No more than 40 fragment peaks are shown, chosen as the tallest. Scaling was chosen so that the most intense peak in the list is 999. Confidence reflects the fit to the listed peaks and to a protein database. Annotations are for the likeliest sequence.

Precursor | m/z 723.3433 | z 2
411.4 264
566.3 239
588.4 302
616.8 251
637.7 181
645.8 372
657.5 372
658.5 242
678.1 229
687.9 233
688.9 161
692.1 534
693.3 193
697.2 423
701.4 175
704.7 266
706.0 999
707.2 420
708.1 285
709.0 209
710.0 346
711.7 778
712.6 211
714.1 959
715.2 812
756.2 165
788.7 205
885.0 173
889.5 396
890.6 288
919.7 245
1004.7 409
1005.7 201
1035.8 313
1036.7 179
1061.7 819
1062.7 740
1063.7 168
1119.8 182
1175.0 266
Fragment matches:
714.1  prec-H2O^2
1061.7  y9
1004.7  y8
889.5  y7
645.8  y11^2
1035.8  b10
890.6  y7 isotope
1175.0  y10
411.4  y3
1005.7  y8 isotope
1036.7  b10 isotope
Best hit: GVDLGDYDTVTYK
Est. probability: 99%
Modifications: none; Formula: C64H96N14O24; Theoretical neutral mass: 1444.6722 Da; Error: -0.1 ppm; Explained intensity: 31%; From protein: Uncharacterized protein (SELMODRAFT_424215, D8SP65); Position in protein: 24-36; Order not shown by the fragments: G1-V2, Y7-V10, T11-K13

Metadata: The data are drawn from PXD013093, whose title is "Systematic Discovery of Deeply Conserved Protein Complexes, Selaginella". In terms of species, the sample is from Selaginella moellendorffii. Experimental condition: run type: fraction series; material: green tissue; extract: native protein extract, size exclusion chromatography; fraction: SEC fraction 12. Peptides were produced with trypsin as the protease. Instrument | Orbitrap Fusion Lumos. Fragment m/z values are accurate only to about 0.5.